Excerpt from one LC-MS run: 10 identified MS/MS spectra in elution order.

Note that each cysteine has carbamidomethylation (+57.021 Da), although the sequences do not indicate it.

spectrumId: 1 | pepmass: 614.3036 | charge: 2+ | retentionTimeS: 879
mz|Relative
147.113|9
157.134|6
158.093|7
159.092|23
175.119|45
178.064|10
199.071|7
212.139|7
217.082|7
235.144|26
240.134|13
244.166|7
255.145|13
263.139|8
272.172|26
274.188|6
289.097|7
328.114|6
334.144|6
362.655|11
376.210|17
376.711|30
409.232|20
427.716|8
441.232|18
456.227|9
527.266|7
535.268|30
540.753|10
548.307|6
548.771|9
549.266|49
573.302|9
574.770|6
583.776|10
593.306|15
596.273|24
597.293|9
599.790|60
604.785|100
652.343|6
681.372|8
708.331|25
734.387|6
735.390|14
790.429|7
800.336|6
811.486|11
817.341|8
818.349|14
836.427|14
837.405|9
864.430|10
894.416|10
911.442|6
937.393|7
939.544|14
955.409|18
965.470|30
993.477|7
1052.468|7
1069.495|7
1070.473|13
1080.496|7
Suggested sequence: YVEKDAAFER 0.99
Precursor error: -0.4 ppm
Fragment ions:
- 158.093: y1-NH3
- 175.119: y1
- 235.144: a2
- 263.139: b2
- 593.306: y5
- 708.331: y6
- 836.427: y7
- 965.470: y8

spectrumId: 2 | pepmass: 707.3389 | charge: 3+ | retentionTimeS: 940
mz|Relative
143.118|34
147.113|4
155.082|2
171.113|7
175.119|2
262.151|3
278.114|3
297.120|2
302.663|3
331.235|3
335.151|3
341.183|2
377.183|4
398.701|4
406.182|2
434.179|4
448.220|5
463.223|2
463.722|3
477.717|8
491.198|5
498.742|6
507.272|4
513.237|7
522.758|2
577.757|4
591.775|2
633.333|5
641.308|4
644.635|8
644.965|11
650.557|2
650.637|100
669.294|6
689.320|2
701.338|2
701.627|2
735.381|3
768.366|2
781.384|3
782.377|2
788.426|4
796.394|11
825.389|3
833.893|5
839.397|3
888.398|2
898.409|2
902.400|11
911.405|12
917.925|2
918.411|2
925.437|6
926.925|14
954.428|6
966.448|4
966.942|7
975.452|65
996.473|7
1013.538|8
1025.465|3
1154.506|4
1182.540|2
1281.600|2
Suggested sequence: GIPGEGRGDVGEAEYGRGSEK 0.99
Precursor error: +0.9 ppm
Fragment ions:
- 143.118: a2
- 147.113: y1
- 155.082: internal PG
- 171.113: b2
- 398.701: y7++
- 463.223: y8++
- 498.742: y9++
- 591.775: y11++
- 633.333: y6
- 641.308: y12++
- 650.637: y19+++
- 701.338: precursor-H2O+++
- 796.394: y7
- 833.893: y16++
- 839.397: b9
- 898.409: y17++
- 917.925: y18-H2O++
- 918.411: y18-NH3++
- 925.437: y8
- 926.925: y18++
- 966.448: y19-H2O++
- 966.942: y19-NH3++
- 975.452: y19++
- 996.473: y9
- 1182.540: y11
- 1281.600: y12

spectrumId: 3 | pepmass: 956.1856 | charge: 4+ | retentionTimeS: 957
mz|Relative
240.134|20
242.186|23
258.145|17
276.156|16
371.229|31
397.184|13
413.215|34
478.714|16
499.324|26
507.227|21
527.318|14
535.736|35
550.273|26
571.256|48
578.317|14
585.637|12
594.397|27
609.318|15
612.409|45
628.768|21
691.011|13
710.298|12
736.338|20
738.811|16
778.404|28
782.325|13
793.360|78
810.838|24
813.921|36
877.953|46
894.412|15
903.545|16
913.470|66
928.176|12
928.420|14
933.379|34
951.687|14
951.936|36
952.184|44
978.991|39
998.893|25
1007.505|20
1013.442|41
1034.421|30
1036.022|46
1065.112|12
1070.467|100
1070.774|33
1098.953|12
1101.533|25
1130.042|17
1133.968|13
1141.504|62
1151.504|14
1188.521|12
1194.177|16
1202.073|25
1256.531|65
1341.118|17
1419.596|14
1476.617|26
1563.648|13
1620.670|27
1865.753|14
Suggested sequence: IKEKLPGHHDQSGQAQAMGGMGSGYDAGGYGGEHHEK 0.99
Precursor error: +1.6 ppm
Fragment ions:
- 242.186: b2
- 258.145: y2-H2O
- 276.156: y2
- 371.229: b3
- 397.184: y7++
- 413.215: y3
- 478.714: y8++
- 499.324: b4
- 507.227: y9++
- 535.736: y10++
- 550.273: y4
- 571.256: y11++
- 578.317: b10++
- 585.637: b16+++
- 594.397: b5-H2O
- 609.318: b17+++
- 612.409: b5
- 628.768: y12++
- 691.011: b20+++
- 710.298: y13++
- 736.338: y6
- 738.811: y14++
- 778.404: b14++
- 782.325: y15++
- 793.360: y7
- 810.838: y16++
- 813.921: b15++
- 877.953: b16++
- 894.412: b26+++
- 903.545: b8
- 913.470: b17++
- 933.379: y19++
- 951.687: precursor-H2O++++
- 951.936: precursor-NH3++++
- 952.184: precursor-NH3++++ M+1
- 978.991: b18++
- 998.893: y20++
- 1007.505: b19++
- 1013.442: y9
- 1034.421: y21++
- 1070.467: y10
- 1070.774: y32+++
- 1101.533: b21++
- 1130.042: b22++
- 1133.968: y23++
- 1141.504: y11
- 1194.177: y35+++
- 1202.073: b24++
- 1256.531: y12
- 1341.118: b26++
- 1419.596: y13
- 1476.617: y14
- 1563.648: y15
- 1620.670: y16
- 1865.753: y19

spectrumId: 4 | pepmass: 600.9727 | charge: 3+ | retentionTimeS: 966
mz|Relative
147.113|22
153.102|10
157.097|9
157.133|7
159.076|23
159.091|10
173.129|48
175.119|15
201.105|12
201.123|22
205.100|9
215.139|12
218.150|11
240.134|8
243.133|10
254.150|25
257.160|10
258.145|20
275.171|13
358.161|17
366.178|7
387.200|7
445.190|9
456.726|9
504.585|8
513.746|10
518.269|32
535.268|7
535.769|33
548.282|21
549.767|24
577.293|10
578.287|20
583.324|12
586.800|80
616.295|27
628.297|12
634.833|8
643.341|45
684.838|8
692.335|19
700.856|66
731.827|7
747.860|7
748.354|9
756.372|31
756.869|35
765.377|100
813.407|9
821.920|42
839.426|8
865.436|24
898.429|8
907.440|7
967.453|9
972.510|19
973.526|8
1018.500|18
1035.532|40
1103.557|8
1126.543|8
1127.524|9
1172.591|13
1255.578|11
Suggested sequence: ASLEDIHGYRANAQQK 0.99
Precursor error: +2.7 ppm
Fragment ions:
- 147.113: y1
- 159.076: b2
- 173.129: internal SL-CO
- 201.123: internal SL
- 215.139: internal LE-CO
- 243.133: internal LE
- 254.150: b3-H2O
- 257.160: y2-H2O
- 258.145: y2-NH3
- 275.171: y2
- 358.161: internal LED
- 366.178: internal DIH
- 445.190: internal SLED
- 518.269: y9++
- 548.282: y14+++
- 577.293: y15+++
- 578.287: y10-NH3++
- 586.800: y10++
- 634.833: y11-NH3++
- 643.341: y11++
- 692.335: y12-NH3++
- 700.856: y12++
- 756.372: y13-H2O++
- 756.869: y13-NH3++
- 765.377: y13++
- 813.407: y14-NH3++
- 821.920: y14++
- 865.436: y15++
- 1018.500: y9-NH3
- 1035.532: y9
- 1172.591: y10

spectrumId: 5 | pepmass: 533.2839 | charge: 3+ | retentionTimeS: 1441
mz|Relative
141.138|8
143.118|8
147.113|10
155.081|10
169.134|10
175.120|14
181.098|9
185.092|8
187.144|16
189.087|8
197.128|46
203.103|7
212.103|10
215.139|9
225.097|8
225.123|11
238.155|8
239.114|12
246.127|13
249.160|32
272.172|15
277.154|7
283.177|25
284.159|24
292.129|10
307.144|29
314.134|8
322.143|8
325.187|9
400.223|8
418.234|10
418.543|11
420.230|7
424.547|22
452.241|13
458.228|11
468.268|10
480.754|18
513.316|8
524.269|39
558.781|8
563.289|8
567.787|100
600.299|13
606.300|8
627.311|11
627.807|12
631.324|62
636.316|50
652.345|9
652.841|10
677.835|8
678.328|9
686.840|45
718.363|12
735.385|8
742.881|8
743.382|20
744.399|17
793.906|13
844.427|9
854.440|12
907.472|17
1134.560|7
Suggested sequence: IYQSAKYLPNICK 0.99
Precursor error: -2.2 ppm
Fragment ions:
- 147.113: y1
- 249.160: a2
- 277.154: b2
- 307.144: y2
- 325.187: internal LPN
- 420.230: y3
- 631.324: y5
- 652.345: y11-H2O++
- 652.841: y11-NH3++
- 742.881: y12++
- 854.440: b7
- 907.472: y7

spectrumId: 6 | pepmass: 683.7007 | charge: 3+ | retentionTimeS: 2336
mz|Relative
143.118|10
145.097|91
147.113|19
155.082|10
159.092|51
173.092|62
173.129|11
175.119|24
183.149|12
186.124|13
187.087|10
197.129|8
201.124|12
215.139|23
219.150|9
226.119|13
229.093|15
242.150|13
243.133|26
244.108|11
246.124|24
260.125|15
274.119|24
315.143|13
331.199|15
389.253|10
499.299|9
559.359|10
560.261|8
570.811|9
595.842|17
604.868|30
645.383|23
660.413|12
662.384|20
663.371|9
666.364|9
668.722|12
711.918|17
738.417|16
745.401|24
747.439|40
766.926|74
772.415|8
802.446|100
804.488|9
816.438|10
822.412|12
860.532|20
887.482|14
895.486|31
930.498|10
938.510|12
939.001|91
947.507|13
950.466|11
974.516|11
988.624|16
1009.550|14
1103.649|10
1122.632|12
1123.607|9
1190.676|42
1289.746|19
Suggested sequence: TASWAGWVSDKISTGLGGKK 0.99
Precursor error: +5.5 ppm
Fragment ions:
- 145.097: a2
- 147.113: y1
- 155.082: b2-H2O
- 159.092: W immonium
- 173.092: b2
- 173.129: internal IS-CO
- 186.124: internal GK
- 201.124: internal IS
- 244.108: internal GW
- 246.124: internal SW-CO
- 260.125: b3
- 274.119: internal SW
- 389.253: y4
- 559.359: y6
- 595.842: y12++
- 645.383: y13++
- 660.413: y7
- 738.417: y14++
- 747.439: y8
- 766.926: y15++
- 802.446: y16++
- 822.412: b16-NH3++
- 860.532: y9
- 895.486: y17++
- 930.498: y18-NH3++
- 939.001: y18++
- 974.516: y19++
- 988.624: y10
- 1103.649: y11
- 1190.676: y12
- 1289.746: y13

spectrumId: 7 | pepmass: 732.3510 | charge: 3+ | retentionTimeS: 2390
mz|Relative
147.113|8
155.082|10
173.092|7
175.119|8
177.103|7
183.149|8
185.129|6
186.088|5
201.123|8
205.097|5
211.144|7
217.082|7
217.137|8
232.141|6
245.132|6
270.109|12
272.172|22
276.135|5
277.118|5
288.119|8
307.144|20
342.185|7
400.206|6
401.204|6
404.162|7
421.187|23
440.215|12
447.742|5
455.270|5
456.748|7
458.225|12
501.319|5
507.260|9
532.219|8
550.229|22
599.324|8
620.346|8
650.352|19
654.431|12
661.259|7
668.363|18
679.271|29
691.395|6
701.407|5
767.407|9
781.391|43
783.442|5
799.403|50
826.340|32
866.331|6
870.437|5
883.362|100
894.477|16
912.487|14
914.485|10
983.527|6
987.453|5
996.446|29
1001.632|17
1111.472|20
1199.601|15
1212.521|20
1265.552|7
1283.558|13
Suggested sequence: EAKEPIMIATDLGFEENCK 0.99
Precursor error: +1.2 ppm
Fragment ions:
- 147.113: y1
- 173.092: a2
- 177.103: internal GF-CO
- 183.149: internal PI-CO
- 185.129: internal IA
- 205.097: internal GF
- 211.144: internal PI
- 217.082: internal TD
- 217.137: internal IM-CO
- 245.132: internal IM
- 270.109: internal ATD-H2O
- 277.118: internal FE
- 288.119: internal ATD
- 307.144: y2
- 342.185: internal PIM
- 400.206: b7++
- 401.204: internal IATD
- 404.162: y3-NH3
- 421.187: y3
- 440.215: b4-H2O
- 447.742: b8-H2O++
- 455.270: internal PIMI
- 456.748: b8++
- 458.225: b4
- 532.219: y4-H2O
- 550.229: y4
- 650.352: b6-H2O
- 661.259: y5-H2O
- 668.363: b6
- 679.271: y5
- 781.391: b7-H2O
- 799.403: b7
- 826.340: y6
- 866.331: y7-NH3
- 883.362: y7
- 894.477: b8-H2O
- 912.487: b8
- 983.527: b9
- 996.446: y8
- 1111.472: y9
- 1199.601: b11
- 1212.521: y10
- 1265.552: y11-H2O
- 1283.558: y11

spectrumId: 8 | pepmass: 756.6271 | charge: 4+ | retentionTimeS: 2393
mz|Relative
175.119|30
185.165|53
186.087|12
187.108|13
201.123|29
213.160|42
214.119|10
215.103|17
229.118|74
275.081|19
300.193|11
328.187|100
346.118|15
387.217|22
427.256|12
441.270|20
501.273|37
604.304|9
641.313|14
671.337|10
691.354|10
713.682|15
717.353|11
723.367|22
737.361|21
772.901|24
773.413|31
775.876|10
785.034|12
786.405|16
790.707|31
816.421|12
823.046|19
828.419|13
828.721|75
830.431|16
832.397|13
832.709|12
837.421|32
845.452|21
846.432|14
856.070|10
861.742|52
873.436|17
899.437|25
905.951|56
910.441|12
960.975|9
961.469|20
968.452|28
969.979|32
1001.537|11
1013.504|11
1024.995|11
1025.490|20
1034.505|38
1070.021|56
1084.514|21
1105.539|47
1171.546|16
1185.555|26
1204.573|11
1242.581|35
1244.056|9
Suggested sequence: IDVLVNCAAEQHEVSIEDIDEARLER 0.99
Precursor error: +4.2 ppm
Fragment ions:
- 175.119: y1
- 185.165: internal VL-CO
- 187.108: internal VS
- 201.123: a2
- 213.160: internal VL
- 214.119: internal VN
- 215.103: internal DV
- 229.118: b2
- 275.081: internal NC
- 300.193: a3
- 328.187: b3
- 346.118: internal NCA
- 387.217: y6++
- 427.256: internal DVLV
- 441.270: b4
- 501.273: y8++
- 604.304: y15+++
- 671.337: y11-NH3++
- 713.682: y18+++
- 723.367: y12++
- 737.361: y19+++
- 772.901: y13++
- 790.707: y20+++
- 828.419: y14-H2O++
- 828.721: y21+++
- 837.421: y14++
- 861.742: y22+++
- 899.437: y23+++
- 905.951: y15++
- 960.975: y16-H2O++
- 961.469: y16-NH3++
- 969.979: y16++
- 1001.537: y8
- 1025.490: y17-H2O++
- 1034.505: y17++
- 1070.021: y18++
- 1105.539: y19++
- 1185.555: y20++
- 1242.581: y21++

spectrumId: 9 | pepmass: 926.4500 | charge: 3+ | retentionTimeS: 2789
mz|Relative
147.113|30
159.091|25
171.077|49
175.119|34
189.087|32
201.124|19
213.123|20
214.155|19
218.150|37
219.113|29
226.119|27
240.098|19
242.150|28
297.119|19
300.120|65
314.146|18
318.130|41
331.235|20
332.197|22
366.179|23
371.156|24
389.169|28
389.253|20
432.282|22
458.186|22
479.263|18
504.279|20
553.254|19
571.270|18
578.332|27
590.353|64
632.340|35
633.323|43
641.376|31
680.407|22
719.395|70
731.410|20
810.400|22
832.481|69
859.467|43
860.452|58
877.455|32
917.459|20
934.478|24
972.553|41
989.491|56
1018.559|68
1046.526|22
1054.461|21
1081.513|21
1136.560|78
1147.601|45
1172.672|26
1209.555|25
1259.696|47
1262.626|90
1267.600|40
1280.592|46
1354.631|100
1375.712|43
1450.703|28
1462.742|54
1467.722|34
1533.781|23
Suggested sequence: LDHLVNNAGM(+15.99)TQISMFENIEDITR 0.99
Precursor error: +4.4 ppm
Fragment ions:
- 175.119: y1
- 201.124: a2
- 366.179: b3
- 389.253: y3
- 479.263: b4
- 504.279: y4
- 578.332: b5
- 633.323: y5
- 860.452: y7
- 877.455: b8
- 917.459: b9-NH3
- 934.478: b9
- 989.491: y8
- 1081.513: b10
- 1136.560: y9
- 1267.600: y10
- 1354.631: y11
- 1450.703: y12-NH3
- 1467.722: y12
Probable second peptide in the scan: AFIAGIADDNGYGWAIAK (2+), giving y1 147.113, y2 218.150, b2 219.113, y3 331.235, b3 332.197, y11 1209.555, y12 1280.592

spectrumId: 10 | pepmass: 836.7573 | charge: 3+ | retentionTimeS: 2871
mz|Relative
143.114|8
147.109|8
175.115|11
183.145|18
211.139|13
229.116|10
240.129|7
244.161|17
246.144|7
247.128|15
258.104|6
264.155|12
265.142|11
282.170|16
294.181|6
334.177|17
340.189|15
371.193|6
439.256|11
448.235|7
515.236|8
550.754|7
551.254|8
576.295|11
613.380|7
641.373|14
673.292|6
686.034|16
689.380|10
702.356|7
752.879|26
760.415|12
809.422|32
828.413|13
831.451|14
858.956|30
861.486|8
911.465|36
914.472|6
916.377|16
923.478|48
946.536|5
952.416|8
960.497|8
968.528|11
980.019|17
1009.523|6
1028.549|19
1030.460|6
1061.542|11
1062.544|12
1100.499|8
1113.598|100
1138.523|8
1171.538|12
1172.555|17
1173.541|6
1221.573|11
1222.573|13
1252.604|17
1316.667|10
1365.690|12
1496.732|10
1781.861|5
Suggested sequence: GTVGAELVDGLMINEEDDYKIVK 0.90
Precursor error: +1.4 ppm
Fragment ions:
- 1009.523: y8
- 1252.604: y10
- 1365.690: y11
- 1496.732: y12
- 1781.861: y15

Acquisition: Sample species: Arabidopsis thaliana. The study follows total protein levels in Arabidopsis seeds at five physiological stages of germination: dry seed and 6, 26, 48 and 72 hours after imbibition, each in three biological replicates. The proteome was compared with total and polysome-associated mRNA from the same extracts to test whether changes in polysome association precede changes in protein abundance. Proteins were proteolysed with trypsin. Mass spectrometer Q Exactive HF, fragmentation HCD.